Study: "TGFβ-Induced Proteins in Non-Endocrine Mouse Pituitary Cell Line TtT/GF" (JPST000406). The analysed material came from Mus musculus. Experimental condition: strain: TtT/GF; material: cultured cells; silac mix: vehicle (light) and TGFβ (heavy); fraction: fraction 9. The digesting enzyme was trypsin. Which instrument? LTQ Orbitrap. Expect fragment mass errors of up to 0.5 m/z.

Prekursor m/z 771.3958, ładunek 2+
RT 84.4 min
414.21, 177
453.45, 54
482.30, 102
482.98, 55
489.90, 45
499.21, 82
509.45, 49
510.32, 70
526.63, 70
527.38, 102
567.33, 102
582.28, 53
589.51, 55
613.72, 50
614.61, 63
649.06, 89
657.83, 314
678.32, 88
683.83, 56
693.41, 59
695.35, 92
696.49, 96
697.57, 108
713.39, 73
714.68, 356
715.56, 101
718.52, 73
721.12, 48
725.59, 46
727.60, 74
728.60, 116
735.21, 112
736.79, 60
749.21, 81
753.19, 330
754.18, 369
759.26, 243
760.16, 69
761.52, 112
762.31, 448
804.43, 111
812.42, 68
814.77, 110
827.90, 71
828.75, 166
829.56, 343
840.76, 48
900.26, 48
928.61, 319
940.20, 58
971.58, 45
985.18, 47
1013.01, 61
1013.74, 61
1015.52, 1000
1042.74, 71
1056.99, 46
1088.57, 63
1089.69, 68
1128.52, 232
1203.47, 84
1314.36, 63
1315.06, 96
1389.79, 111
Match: LNWLSVDFNNWK(+6) - 99%
Modifications: a heavy SILAC label on K12
Molecular formula: C67[13C]6H102N18O19
Calculated mass: 1540.7770 Da
Precursor mass error: +0.0 ppm
Cleavages seen: 10 of 11
Protein match: Prostaglandin E synthase 3 (Ptges3, Q9R0Q7)
Organism: Mus musculus
Annotation: 453.45 y3; 567.33 y4; 714.68 y5; 829.56 y6; 928.61 y7; 1015.52 y8; 1128.52 y9; 657.83 y10++; 414.21 b3; 527.38 b4; 614.61 b5; 713.39 b6; 828.75 b7; 1089.69 b9; 1203.47 b10; 1389.79 b11; 697.57 y5-NH3; 812.42 y6-NH3; 649.06 y10-H2O++; 509.45 b4-H2O; 510.32 b4-NH3; 696.49 y5-H2O or b6-NH3; 762.31 parent-H2O++; 715.56 y5 M+1